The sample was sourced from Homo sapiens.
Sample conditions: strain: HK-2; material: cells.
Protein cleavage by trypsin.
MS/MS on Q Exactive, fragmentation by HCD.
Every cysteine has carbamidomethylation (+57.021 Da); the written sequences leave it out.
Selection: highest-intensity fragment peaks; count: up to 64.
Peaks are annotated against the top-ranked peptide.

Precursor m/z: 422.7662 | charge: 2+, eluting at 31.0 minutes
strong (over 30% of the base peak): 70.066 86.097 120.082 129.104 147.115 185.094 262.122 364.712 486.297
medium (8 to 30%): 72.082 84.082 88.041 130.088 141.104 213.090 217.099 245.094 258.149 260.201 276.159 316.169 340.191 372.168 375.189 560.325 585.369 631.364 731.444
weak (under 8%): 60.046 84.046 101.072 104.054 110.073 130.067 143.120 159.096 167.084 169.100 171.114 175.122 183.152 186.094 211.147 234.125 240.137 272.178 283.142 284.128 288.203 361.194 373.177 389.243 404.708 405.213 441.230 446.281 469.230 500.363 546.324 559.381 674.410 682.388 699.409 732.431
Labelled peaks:
y1 147.115
y2 260.201
y6 674.410
b2 171.114
b3 258.149
b4 373.177
y1-18 129.104
y1-17 130.088
b3-18 240.137
a2 143.120
S immonium 60.046
V immonium 72.082
K-17 immonium 84.082
L/I immonium 86.097
D immonium 88.041
Assignment: GISDLVLK
ID confidence: 0.50
Alternative assignments: LGDSLVLK, probability 0.10
Different peptides fit this precursor.
Observed mass: 843.518 Da